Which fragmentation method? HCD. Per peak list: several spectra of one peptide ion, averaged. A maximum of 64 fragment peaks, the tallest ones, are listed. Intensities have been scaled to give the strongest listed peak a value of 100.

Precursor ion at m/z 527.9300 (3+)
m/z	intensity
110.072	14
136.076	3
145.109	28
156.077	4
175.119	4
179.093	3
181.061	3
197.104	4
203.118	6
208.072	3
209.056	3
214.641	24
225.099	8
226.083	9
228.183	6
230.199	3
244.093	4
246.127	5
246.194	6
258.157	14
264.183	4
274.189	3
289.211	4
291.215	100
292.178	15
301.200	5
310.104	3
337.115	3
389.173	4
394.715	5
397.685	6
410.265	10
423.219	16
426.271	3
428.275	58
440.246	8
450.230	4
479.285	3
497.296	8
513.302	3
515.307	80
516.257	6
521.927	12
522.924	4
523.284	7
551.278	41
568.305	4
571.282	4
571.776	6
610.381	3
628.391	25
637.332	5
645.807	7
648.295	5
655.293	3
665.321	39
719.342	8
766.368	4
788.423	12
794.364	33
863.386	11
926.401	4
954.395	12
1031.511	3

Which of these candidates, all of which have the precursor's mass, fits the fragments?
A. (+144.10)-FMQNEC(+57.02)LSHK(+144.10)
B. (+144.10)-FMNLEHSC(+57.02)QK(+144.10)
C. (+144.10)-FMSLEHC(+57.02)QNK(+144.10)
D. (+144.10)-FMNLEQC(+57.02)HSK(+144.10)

Chosen: A ((+144.10)-FMQNEC(+57.02)LSHK(+144.10)).

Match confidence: confident, 99%
Peak annotations: {"291.215": "y1", "428.275": "y2", "214.641": "y2^2", "515.307": "y3", "258.157": "y3^2", "628.391": "y4", "788.423": "y5", "394.715": "y5^2", "1031.511": "y7", "516.257": "y7^2", "645.807": "y9^2", "292.178": "b1", "423.219": "b2", "551.278": "b3", "665.321": "b4", "794.364": "b5", "954.395": "b6", "274.189": "y1-NH3", "410.265": "y2-H2O", "497.296": "y3-H2O", "610.381": "y4-H2O", "450.230": "y6-H2O^2", "571.282": "y8-H2O^2", "571.776": "y8-NH3^2", "648.295": "b4-NH3", "264.183": "a1", "523.284": "a3", "637.332": "a4", "766.368": "a5", "926.401": "a6", "521.927": "parent-H2O^3", "197.104": "SH-CO internal", "225.099": "SH internal", "226.083": "NE-H2O internal", "244.093": "NE internal", "110.072": "H immonium", "145.109": "intact tag"}